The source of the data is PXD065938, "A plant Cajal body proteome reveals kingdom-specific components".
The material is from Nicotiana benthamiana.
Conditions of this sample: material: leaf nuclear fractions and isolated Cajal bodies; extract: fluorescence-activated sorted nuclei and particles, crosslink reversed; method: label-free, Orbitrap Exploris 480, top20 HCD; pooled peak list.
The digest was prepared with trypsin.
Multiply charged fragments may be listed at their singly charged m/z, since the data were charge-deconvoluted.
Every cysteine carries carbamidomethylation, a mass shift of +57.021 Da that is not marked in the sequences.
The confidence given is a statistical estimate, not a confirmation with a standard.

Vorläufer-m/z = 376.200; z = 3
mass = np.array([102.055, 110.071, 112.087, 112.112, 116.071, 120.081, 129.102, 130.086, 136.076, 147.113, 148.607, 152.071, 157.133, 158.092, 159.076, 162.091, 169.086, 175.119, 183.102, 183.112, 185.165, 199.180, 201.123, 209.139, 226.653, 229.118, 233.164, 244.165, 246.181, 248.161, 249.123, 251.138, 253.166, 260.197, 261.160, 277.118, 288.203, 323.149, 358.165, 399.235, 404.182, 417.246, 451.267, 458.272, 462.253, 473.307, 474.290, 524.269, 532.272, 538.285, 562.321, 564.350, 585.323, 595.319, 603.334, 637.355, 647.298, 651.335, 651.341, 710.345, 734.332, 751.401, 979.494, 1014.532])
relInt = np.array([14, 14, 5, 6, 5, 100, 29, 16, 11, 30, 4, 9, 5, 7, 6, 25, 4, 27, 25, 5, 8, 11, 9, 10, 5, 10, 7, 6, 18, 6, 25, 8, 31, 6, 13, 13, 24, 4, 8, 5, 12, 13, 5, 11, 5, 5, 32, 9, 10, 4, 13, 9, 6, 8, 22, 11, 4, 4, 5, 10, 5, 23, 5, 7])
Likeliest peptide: (+26)-LRPSDDELR, medium, 70%
Identified fragments: 102.06 -> immonium E, 112.09 -> immonium R-NH3, 112.11 -> a1, 148.61 -> b2²⁺, 158.09 -> y1-NH3, 175.12 -> y1, 288.20 -> y2, 399.24 -> y3-H2O, 417.25 -> y3, 532.27 -> y4, 595.32 -> b5, 647.30 -> y5, 710.35 -> b6, 734.33 -> y6